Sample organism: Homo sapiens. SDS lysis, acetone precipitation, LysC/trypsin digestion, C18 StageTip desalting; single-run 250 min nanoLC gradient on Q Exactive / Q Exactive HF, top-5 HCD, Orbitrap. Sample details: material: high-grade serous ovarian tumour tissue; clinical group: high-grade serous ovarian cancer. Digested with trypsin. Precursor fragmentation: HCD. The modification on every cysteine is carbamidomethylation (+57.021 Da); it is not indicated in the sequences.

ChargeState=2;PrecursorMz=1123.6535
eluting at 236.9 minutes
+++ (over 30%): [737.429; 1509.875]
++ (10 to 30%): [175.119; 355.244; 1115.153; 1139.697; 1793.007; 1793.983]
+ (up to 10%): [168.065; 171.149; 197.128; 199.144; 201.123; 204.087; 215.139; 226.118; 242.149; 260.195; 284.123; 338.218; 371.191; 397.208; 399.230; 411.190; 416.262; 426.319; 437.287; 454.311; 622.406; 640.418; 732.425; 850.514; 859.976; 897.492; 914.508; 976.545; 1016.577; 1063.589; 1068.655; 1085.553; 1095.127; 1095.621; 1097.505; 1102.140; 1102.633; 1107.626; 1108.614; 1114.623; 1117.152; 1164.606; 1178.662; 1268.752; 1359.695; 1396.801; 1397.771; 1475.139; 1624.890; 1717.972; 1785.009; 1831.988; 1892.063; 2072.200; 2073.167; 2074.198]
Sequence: VVRVPADLGAEAGLQQLLGALR
Chance of being right: 99%
Alternatives: n/a
PTMs: none; Intensity explained: 74%; Cleavages seen: 12 of 21; Source protein: Sepiapterin reductase (SPR, P35270); Measured neutral mass: 2245.292 Da; Order not fixed by the main ion series: P5-A6, G9-A10, G13-L17, G19-L21
What each peak is: 737.429: b(7)+, 1509.875: y(15)+, 175.119: y(1)+, 1793.007: y(18)+, 1115.153: parent-NH3++, 355.244: b(3)+, 1139.697: y(11)+, 1107.626: b(11)+, 338.218: b(3)-NH3+, 454.311: b(4)+, 1396.801: y(14)+, 1892.063: y(19)+, 2072.200: b(21)+, 1624.890: y(16)+, 371.191: internal LGAE, 284.123: internal PAD, 416.262: y(4)+, 437.287: b(4)-NH3+, 426.319: a(4)+, 1068.655: y(10)+, 850.514: b(8)+, 1717.972: b(17)+, 397.208: internal PADL, 242.149: internal LQ, 1178.662: b(12)+, 199.144: b(2)+, 197.128: internal VP, 1268.752: y(12)+, 622.406: b(6)+, 399.230: y(4)-NH3+, 171.149: a(2)+